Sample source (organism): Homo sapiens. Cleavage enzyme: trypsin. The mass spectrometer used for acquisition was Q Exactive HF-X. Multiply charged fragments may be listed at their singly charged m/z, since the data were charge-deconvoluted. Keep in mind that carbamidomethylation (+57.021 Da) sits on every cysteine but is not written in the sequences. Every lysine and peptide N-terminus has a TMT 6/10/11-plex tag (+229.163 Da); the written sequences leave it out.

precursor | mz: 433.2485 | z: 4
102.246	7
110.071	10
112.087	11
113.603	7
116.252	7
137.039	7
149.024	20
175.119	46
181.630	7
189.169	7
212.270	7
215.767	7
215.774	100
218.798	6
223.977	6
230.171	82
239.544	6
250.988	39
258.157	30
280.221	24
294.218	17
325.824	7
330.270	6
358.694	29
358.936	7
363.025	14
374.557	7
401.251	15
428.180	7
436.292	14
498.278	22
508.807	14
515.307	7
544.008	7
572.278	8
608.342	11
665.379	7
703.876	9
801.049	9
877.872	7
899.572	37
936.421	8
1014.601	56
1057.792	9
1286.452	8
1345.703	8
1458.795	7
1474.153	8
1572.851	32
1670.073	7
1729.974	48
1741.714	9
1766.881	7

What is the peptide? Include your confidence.
KPTNDSNPSRR - 0.99

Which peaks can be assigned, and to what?
Imm-R-NH3 (112.087); y1 (175.119); tag ion (230.171); y4++ (258.157); b1++ (294.218); y6++ (358.694); internal-PTND (428.180); y4-NH3 (498.278); y4 (515.307); y10++ (572.278); b7++ (608.342); b4 (899.572); b5 (1014.601); p (1729.974)

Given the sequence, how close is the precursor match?
The error is +0.7 ppm relative to the theoretical m/z of 433.2482.

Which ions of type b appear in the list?
b1, b4, b5 and b7.

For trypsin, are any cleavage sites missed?
Total missed: 1 (after R10).

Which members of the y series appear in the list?
y1, y4, y6 and y10.